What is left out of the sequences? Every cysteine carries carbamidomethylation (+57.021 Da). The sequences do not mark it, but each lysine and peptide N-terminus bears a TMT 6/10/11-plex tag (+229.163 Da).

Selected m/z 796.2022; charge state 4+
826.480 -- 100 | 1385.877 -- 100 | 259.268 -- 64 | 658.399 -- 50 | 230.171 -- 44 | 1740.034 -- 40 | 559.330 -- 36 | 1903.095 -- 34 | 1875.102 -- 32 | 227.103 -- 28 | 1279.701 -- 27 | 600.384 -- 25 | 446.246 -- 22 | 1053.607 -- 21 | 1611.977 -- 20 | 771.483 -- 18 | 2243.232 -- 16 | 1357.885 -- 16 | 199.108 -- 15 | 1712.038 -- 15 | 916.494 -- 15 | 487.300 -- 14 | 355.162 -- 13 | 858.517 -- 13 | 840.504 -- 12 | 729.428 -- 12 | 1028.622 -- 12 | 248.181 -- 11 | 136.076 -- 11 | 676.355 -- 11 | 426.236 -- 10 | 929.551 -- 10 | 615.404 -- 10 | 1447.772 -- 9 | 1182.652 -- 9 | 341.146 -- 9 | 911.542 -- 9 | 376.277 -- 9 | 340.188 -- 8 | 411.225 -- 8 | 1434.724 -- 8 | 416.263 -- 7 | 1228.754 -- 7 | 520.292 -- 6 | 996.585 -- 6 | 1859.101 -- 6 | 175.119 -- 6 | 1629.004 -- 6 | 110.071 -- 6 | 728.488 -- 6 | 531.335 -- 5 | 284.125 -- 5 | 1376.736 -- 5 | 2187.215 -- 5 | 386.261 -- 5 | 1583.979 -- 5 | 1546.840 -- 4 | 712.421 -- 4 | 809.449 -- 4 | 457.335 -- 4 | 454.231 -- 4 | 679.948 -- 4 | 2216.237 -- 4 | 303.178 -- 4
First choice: SEIVISAVKPEQYPEGGLPEIALAGR (near certain, 99%)
Modified residues: only the fixed ones
Calculated mass: 3180.7800 Da
Intensity explained: 81%
Bonds covered: 22 of 25
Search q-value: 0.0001
Measured neutral mass: 3180.780 Da
Order not fixed by the main ion series: S1-E2, P10-E11, A24-G25
Annotation:
136.076 immonium Y
175.119 y1
199.108 int PE-CO
227.103 int PE
230.171 intact tag
284.125 int PEG
303.178 y3
340.188 int LPE
341.146 int PEGG
355.162 int PEQ
411.225 int PEIA
416.263 y4
446.246 b2
454.231 int PEGGL
457.335 int VK
487.300 y5
531.335 a3
559.330 b3
600.384 y6
615.404 int SAVK
658.399 b4
712.421 int KPEQ
729.428 y7
771.483 b5
809.449 y8-NH3
826.480 y8
840.504 b6-H2O
858.517 b6
911.542 b7-H2O
929.551 b7
996.585 y10
1028.622 b8
1053.607 y11
1182.652 y12
1279.701 y13
1357.885 a9
1385.877 b9
1583.979 a11
1611.977 b11
1712.038 a12
1740.034 b12
1875.102 a13
1903.095 b13
2243.232 b17

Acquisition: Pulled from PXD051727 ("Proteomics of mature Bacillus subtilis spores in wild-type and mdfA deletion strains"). Origin (species): Bacillus subtilis PY79. Sample conditions: strain: PY79; material: mature spores; extract: high pH reversed-phase peptide fraction; fraction: 5. Cleaved with trypsin. The experiment used Orbitrap Fusion as its mass spectrometer.